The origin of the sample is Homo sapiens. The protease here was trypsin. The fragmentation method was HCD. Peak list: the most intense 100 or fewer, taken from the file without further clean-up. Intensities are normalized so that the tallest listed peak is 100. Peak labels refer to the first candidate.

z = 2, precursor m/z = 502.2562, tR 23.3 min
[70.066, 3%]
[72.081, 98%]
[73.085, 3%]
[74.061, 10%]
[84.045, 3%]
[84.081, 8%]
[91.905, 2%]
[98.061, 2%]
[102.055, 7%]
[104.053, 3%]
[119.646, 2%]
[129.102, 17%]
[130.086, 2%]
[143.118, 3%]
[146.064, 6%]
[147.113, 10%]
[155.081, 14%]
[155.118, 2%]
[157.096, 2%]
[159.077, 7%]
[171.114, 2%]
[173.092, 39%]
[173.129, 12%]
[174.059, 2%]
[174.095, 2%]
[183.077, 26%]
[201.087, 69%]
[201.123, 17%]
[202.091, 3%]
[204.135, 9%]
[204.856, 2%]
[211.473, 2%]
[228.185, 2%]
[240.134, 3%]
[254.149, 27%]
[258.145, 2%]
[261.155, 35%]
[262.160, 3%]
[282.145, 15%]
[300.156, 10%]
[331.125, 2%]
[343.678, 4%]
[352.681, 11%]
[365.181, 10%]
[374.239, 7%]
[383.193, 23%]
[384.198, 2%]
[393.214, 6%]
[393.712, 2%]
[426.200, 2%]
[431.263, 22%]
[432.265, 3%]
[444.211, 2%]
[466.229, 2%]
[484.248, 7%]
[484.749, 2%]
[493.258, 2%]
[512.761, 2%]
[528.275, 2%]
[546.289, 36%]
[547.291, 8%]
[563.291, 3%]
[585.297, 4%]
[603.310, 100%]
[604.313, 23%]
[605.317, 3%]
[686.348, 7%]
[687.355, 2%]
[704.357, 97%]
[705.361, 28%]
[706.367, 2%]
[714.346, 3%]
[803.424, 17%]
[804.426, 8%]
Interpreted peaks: y1 (147.113), y2 (204.135), y3 (261.155), y4 (374.239), y5 (431.263), y6 (546.289), y7 (603.310), y8 (704.357), y8++ (352.681), y9 (803.424), b2 (201.087), b3 (300.156), y1-H2O (129.102), y1-NH3 (130.086), y8-H2O (686.348), y8-H2O++ (343.678), y9-H2O++ (393.214), b2-H2O (183.077), b3-H2O (282.145), b4-H2O (383.193), a1 (102.055), a2 (173.092), precursor-H2O++ (493.258), int AV-CO (143.118), int TG (159.077), int AV (171.114), int VT-CO (173.129), int VT (201.123), int VTG-H2O (240.134), int VTG (258.145), int TGN(deam)G (331.125), imm V (72.081), imm T (74.061), imm E-H2O (84.045), imm K-NH3 (84.081), imm V isotope (73.085), a2 isotope (174.095), b2 isotope (202.091), y3 isotope (262.160), b4-H2O isotope (384.198), y9-H2O++ isotope (393.712), y5 isotope (432.265), y6 isotope (547.291), y7 isotope (604.313), y7 2nd isotope (605.317), y8-H2O isotope (687.355), y8 isotope (705.361), y8 2nd isotope (706.367), y9 isotope (804.426)
Proposed sequence: EAVTGN(deam)GIGGK
How sure: high
Elemental formula: C41H70N12O17
Calculated monoisotopic mass: 1002.4982 Da
Precursor mass error: -0.3 ppm
Share of listed intensity explained: 88%
Bonds covered: 9 of 10
Protein: E3 SUMO-protein ligase CBX4 (CBX4, O00257)
Protein's organism: Homo sapiens
Residues the ladder does not order: E1-A2